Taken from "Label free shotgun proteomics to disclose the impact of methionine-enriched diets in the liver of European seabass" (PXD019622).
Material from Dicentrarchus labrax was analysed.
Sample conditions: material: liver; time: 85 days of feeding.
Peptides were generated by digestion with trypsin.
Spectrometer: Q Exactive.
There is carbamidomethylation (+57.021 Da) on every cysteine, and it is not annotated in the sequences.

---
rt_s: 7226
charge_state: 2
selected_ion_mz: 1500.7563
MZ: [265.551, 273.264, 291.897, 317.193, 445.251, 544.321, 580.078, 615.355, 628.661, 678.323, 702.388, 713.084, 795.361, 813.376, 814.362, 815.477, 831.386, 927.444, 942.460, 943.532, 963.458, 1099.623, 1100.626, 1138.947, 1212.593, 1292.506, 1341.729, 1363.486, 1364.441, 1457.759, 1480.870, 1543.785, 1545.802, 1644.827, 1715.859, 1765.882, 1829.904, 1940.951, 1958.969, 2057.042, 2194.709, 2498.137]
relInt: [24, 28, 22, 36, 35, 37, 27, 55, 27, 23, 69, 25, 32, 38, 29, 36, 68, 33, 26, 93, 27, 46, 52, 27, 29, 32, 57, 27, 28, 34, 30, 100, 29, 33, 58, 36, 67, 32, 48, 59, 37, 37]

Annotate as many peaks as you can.
y3+ 317.193, y4+ 445.251, y5+ 544.321, y6+ 615.355, y7+ 702.388, y8+ 815.477, y9+ 943.532, y11+ 1099.623, y13+ 1341.729, y15+ 1543.785, y16+ 1644.827, y17+ 1715.859, y18+ 1829.904, y20+ 2057.042, b8+ 831.386, y19-NH3+ 1940.951, b8-H2O+ 813.376, b8-NH3+ 814.362, b9-NH3+ 927.444, y11+ iso1 1100.626

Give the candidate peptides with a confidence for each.
SQNTSLEAIVQNATSDNQGVQLSAVQAAR
How sure: secure, 99%
Lower-ranked matches: none close

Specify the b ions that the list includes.
b8.